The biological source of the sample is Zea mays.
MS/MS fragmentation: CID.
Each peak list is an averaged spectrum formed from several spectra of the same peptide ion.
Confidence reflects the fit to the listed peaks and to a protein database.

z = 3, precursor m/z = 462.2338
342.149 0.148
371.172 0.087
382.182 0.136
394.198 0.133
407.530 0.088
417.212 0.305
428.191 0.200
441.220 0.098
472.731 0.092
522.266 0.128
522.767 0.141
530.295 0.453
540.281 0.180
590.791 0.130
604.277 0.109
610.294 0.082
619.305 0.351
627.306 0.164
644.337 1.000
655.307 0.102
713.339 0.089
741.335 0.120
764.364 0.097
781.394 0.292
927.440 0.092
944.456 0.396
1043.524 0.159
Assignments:
b3: 342.149
b6²⁺: 371.172
y9³⁺: 394.198
y3: 417.212
b7²⁺: 428.191
b4: 441.220
y7²⁺: 472.731
y8²⁺: 522.266
y8²⁺ M+1: 522.767
y4: 530.295
y9²⁺: 590.791
b5: 604.277
y10²⁺: 619.305
y5-NH3: 627.306
y5: 644.337
a6: 713.339
b6: 741.335
y6-NH3: 764.364
y6: 781.394
y7-NH3: 927.440
y7: 944.456
y8: 1043.524
Interpretation: FGHVYHNLQNR
P(correct): 99%
Bonds covered: 8 of 10